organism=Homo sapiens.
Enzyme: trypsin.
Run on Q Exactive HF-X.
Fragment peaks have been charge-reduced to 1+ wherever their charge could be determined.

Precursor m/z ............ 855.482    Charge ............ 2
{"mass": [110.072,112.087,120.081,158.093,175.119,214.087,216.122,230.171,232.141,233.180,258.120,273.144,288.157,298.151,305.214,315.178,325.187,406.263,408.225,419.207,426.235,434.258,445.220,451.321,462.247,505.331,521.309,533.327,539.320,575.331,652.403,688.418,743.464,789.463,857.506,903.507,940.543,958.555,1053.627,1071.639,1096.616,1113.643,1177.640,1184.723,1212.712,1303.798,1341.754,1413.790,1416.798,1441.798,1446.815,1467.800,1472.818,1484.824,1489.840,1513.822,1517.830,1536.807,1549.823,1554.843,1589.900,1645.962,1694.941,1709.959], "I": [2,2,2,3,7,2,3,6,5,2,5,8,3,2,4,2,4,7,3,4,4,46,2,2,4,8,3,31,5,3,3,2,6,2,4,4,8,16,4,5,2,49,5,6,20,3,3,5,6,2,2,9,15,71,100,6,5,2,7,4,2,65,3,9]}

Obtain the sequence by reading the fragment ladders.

Converting the precursor at m/z 855.482 (2+) to neutral mass gives 1708.949 Da.

From a start of water plus a proton (19.018), the y ions read from the C-terminal end:
y1 175.119: +156.101 = R
y2 232.141: +57.022 = G
y 1177.640: +945.499 = a stretch that the mass alone does not identify
Subtracting the last y ion from MH+: 532.32 = maybe D + L/I, or E + V, or M + P, after taking off the terminal +304.21; order not shown

The b ions, taken from the N-terminus, build up from a proton (1.007):
b1 434.258: +433.251 = E with the terminal +304.21
b2 533.327: +99.069 = V
b4 743.464: +210.137 = maybe L/I + P; order not shown
b5 857.506: +114.042 = N
b6 958.555: +101.049 = T
b7 1071.639: +113.084 = L/I
b8 1184.723: +113.084 = L/I

From b 1184.723, y 232.141 and the neutral mass: 294.10 = maybe F + M(+15.99), or M + Y; order not shown

The steps fix (+304.21)-EV<210.137>NTLL<294.10>GR, where a mass stands for residues that they leave open. I and L are not distinguished.

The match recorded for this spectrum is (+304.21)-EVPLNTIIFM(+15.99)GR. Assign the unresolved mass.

The gap of 210.137 is PL, calculated 210.137.
The gap of 294.10 is FM(+15.99), calculated 294.104.
Calculated mass 1708.951 Da; observed 1708.949 Da.

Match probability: 0.99
Marked peaks: 175.119 y1 +R, 232.141 y2 +G, 1177.640 y10, 434.258 b1 +(+304.21)-E, 533.327 b2 +V, 743.464 b4 +PL, 857.506 b5 +N, 958.555 b6 +T, 1071.639 b7 +I, 1184.723 b8 +I, 158.093 y1-NH3, 315.178 y3-CH4SO, 462.247 y4-CH4SO, 575.331 y5-CH4SO, 688.418 y6-CH4SO, 789.463 y7-CH4SO, 903.507 y8-CH4SO, 1113.643 y10-CH4SO, 1212.712 y11-CH4SO, 940.543 b6-H2O, 1053.627 b7-H2O, 1517.830 b11-H2O, 406.263 a1, 505.331 a2, 1709.959 precursor, 325.187 internal PLN, 426.235 internal PLNT, 539.320 internal PLNTI, 652.403 internal PLNTII, 112.087 imm(R-NH3), 120.081 imm(F), 305.214 intact tag